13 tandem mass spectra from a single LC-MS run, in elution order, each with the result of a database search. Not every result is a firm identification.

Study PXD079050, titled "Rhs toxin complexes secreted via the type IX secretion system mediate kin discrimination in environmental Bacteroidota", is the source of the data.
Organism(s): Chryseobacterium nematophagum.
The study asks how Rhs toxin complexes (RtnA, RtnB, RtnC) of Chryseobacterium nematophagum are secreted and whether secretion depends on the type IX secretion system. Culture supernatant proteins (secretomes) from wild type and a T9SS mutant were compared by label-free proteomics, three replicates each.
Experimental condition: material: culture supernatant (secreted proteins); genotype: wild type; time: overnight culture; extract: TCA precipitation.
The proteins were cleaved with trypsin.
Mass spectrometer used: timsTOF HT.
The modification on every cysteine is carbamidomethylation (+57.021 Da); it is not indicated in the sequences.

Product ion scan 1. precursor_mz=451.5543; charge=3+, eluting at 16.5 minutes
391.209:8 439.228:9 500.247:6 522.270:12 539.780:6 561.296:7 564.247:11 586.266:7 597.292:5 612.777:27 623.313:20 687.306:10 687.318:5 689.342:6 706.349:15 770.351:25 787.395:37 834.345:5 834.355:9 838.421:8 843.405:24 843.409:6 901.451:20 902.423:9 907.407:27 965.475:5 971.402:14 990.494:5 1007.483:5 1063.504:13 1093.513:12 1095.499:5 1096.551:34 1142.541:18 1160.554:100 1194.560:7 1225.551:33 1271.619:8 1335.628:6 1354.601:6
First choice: KPGVHM[+15.9949]TM[+15.9949]TYR (confidence 0.90)
Marked peaks: 1160.55 [y10-CH4SO+] | 907.41 [y7-CH4SO+] | 612.78 [y10++] | 770.35 [y6-CH4SO+] | 623.31 [y5-CH4SO+] | 971.40 [y7+] | 564.25 [y9++] | 439.23 [y3+] | 586.27 [y4+] | 687.32 [y5+] | 834.35 [y6+]

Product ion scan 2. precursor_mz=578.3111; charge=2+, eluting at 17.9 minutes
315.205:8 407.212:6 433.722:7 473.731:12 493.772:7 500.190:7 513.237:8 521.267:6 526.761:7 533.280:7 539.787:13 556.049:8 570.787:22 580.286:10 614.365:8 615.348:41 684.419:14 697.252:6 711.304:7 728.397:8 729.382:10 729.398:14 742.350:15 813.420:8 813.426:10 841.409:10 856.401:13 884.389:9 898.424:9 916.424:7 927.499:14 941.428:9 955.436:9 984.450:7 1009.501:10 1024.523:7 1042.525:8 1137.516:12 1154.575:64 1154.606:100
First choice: LDNENRVPAK (confidence 0.99)
Marked peaks: 742.35 [b6+] | 684.42 [y6+] | 927.50 [y8+] | 841.41 [b7+] | 1009.50 [b9+] | 1042.53 [y9+] | 813.42 [a7+] | 315.21 [y3+] | 1024.52 [y9-H2O+]

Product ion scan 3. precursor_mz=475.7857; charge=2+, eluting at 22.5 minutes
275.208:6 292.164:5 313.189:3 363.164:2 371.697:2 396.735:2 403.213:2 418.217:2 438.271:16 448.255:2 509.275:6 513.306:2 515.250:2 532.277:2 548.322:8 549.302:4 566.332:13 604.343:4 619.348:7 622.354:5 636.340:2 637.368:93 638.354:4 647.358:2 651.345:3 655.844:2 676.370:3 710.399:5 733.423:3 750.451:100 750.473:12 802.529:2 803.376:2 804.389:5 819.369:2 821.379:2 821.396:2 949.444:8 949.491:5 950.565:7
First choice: SLIAQYKK (confidence 0.99)
Marked peaks: 750.45 [y6+] | 637.37 [y5+] | 438.27 [y3+] | 566.33 [y4+] | 548.32 [y4-H2O+] | 950.57 [p+] | 275.21 [y2+] | 292.16 [internal YK] | 549.30 [y4-NH3+] | 313.19 [internal IAQ] | 733.42 [y6-NH3+] | 676.37 [b6+] | 363.16 [internal AQY] | 513.31 [b5+]

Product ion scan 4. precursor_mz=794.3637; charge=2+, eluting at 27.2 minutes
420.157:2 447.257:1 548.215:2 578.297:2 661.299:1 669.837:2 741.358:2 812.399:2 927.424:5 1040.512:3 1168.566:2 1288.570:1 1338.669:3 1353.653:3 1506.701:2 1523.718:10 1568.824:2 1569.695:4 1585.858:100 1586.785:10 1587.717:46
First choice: SM[+15.9949]NAQIDAYMKDGK (confidence 0.90)
Marked peaks: 1587.72 [p+] | 927.42 [y8+] | 1353.65 [y12+] | 1040.51 [y9+] | 1168.57 [y10+] | 812.40 [y7+] | 578.30 [y5+] | 741.36 [y6+] | 548.22 [b5+] | 420.16 [b4+] | 447.26 [y4+] | 661.30 [b6+]

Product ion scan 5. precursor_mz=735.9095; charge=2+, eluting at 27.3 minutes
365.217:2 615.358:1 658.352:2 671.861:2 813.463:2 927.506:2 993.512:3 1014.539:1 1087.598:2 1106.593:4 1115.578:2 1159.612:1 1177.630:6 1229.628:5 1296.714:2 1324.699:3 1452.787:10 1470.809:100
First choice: KLNTSNPTHLAFK (confidence 0.99)
Marked peaks: 1470.81 [p+] | 1177.63 [b11+] | 1229.63 [y11+] | 1106.59 [b10+] | 1324.70 [b12+] | 993.51 [b9+] | 1296.71 [a12+] | 813.46 [y7+] | 365.22 [y3+] | 658.35 [b6+] | 671.86 [y12++] | 927.51 [y8+] | 1115.58 [y10+] | 1014.54 [y9+] | 615.36 [y5+] | 1159.61 [b11-H2O+]

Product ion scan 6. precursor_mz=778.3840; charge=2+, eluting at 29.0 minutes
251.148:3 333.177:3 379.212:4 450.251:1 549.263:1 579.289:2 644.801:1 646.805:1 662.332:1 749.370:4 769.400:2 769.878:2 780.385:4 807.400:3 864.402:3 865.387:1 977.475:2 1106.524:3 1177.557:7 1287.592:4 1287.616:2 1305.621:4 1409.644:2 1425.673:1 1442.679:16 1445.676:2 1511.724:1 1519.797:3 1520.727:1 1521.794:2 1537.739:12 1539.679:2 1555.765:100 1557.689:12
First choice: LHQAELDSITDEGK (confidence 0.99)
Marked peaks: 1555.77 [p+] | 1442.68 [y13+] | 1177.56 [y11+] | 379.21 [b3+] | 1305.62 [y12+] | 749.37 [y7+] | 1106.52 [y10+] | 807.40 [b7+] | 251.15 [b2+] | 864.40 [y8+] | 333.18 [y3+] | 1287.62 [y12-H2O+] | 977.48 [y9+] | 769.88 [p-NH3++] | 579.29 [b5+] | 1409.64 [b13+] | 450.25 [b4+] | 662.33 [y6+] | 644.80 [y12-NH3++] | 1425.67 [y13-NH3+]

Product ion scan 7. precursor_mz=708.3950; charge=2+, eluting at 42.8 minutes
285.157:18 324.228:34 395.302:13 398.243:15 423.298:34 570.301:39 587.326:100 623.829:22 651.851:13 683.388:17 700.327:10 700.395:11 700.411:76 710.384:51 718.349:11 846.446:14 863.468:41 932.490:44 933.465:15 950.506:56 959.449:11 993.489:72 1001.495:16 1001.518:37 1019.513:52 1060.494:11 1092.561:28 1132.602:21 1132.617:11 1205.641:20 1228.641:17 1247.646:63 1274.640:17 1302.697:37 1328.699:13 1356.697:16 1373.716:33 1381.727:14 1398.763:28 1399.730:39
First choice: LPLVPASEGLYEK (confidence 0.90)
Marked peaks: 993.49 [y9+] | 1302.70 [y12+] | 324.23 [b3+] | 423.30 [b4+] | 1092.56 [y10+] | 1205.64 [y11+] | 651.85 [y12++] | 395.30 [a4+]

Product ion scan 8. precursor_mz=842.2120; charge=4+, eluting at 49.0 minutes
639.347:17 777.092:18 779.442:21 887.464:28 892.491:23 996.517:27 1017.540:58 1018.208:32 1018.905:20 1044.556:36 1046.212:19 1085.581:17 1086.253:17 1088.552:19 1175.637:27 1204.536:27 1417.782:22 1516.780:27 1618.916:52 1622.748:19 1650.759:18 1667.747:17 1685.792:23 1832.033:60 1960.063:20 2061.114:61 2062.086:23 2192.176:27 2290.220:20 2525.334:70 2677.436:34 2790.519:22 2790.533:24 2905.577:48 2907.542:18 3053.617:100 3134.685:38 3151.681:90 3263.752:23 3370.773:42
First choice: LTVFDISGKNVMTQNVTVKEGIVNQQVYLK (confidence 0.90)
Marked peaks: 3151.68 [y28+] | 2061.11 [y18+] | 1832.03 [y16+] | 1618.92 [y14+] | 2905.58 [y26+] | 3134.69 [y28-NH3+] | 2677.44 [y24+] | 1018.21 [y27+++] | 2192.18 [y19+] | 1516.78 [b14-H2O+] | 892.49 [y7+] | 2790.52 [y25+]

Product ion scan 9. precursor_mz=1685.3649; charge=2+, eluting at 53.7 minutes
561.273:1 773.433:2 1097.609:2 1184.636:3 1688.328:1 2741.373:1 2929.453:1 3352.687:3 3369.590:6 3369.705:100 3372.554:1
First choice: DVLISTGSNSCVTPNISNVQVSPNLLVSNANR (confidence 0.60) or another sequence or form (confidence 0.40)
Marked peaks: 3369.71 [p+] | 1184.64 [y11+] | 773.43 [y7+] | 1097.61 [y10+] | 561.27 [y5+] | 2929.45 [y28+] | 2741.37 [y26+]

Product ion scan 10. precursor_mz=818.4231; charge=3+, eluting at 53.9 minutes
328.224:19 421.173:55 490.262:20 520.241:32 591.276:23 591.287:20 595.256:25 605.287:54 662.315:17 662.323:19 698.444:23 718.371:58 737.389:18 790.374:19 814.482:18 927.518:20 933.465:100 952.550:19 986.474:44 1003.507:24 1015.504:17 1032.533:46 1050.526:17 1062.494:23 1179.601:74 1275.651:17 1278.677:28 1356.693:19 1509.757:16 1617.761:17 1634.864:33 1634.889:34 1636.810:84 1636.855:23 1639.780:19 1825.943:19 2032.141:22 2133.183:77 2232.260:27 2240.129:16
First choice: DAAYVAAQNGTIVFVNTLDGSAAGK (confidence 0.99)
Marked peaks: 933.47 [y10+] | 1179.60 [y12+] | 718.37 [y8+] | 421.17 [b4+] | 605.29 [y7+] | 1032.53 [y11+] | 520.24 [b5+] | 1278.68 [y13+] | 1062.49 [b11+] | 591.28 [b6+] | 490.26 [y6+] | 790.37 [b8+] | 662.32 [b7+] | 1015.50 [y11-NH3+]

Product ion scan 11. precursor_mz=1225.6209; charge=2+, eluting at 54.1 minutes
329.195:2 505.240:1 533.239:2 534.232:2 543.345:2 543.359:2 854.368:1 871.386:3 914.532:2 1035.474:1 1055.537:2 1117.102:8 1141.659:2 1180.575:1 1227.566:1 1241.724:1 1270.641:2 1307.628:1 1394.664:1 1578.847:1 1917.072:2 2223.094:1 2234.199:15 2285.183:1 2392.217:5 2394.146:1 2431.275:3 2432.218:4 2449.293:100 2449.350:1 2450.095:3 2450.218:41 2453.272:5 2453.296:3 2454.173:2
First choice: NLLDEDGNPLVDVNDNTGLIGPR (confidence 0.60) or another sequence or form (confidence 0.40)
Marked peaks: 2450.22 [p+] | 871.39 [b8+] | 1270.64 [y12+] | 329.20 [y3+] | 854.37 [b8-NH3+] | 2223.09 [y21+] | 1394.66 [b13+] | 1180.58 [b11+]
Likely interfering peptide: TNPGYPIEYTAVNIGSNLPVTVK [z=2] - 533.24 [b5+] | 914.53 [y9+] | 1035.47 [b9+] | 1141.66 [y11+]

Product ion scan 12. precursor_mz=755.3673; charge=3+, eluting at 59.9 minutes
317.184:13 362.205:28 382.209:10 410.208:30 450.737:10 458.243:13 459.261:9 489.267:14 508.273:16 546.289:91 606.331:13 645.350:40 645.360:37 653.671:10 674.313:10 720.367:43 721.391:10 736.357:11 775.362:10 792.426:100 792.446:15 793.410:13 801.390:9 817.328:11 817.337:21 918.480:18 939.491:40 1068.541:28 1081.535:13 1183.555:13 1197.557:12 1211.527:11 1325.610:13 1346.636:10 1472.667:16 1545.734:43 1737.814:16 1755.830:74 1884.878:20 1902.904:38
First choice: YVVFPNPTYDEFFVGNIDK (confidence 0.99)
Marked peaks: 792.43 [y7+] | 546.29 [y5+] | 1755.83 [y15+] | 720.37 [b6+] | 939.49 [y8+] | 1902.90 [y16+] | 645.36 [y6+] | 362.21 [b3+] | 1068.54 [y9+] | 1884.88 [y16-H2O+] | 918.48 [b8+] | 1737.81 [y15-H2O+] | 1472.67 [b12+] | 489.27 [y4+] | 606.33 [b5+] | 1081.54 [b9+] | 1183.56 [y10+] | 1325.61 [b11+] | 458.24 [internal VFPN] | 1346.64 [y11+]

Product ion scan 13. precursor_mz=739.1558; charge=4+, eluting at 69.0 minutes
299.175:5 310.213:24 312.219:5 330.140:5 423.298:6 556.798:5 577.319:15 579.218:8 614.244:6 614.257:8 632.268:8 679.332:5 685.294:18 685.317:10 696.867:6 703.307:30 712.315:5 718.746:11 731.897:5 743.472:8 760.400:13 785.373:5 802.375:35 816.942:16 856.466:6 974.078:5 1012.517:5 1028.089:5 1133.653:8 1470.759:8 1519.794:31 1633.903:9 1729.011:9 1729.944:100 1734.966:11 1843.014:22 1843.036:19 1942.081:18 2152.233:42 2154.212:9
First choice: EMLGSNAVPIVLPIGAEEDFKGVVDLIK (confidence 0.90)
Marked peaks: 1729.94 [y16+] | 2152.23 [y20+] | 802.38 [b8+] | 1519.79 [y14+] | 703.31 [b7+] | 310.21 [internal VPI] | 1843.01 [y17+] | 685.29 [b7-H2O+] | 1942.08 [y18+] | 816.94 [y15++] | 577.32 [y16+++] | 760.40 [y14++] | 614.26 [b6-H2O+] | 632.27 [b6+] | 1133.65 [y10+] | 743.47 [y7+] | 423.30 [internal PIVL] | 856.47 [y16-H2O++] | 731.90 [y13++] | 330.14 [internal GSNA] | 1028.09 [y19++] | 1012.52 [b10+]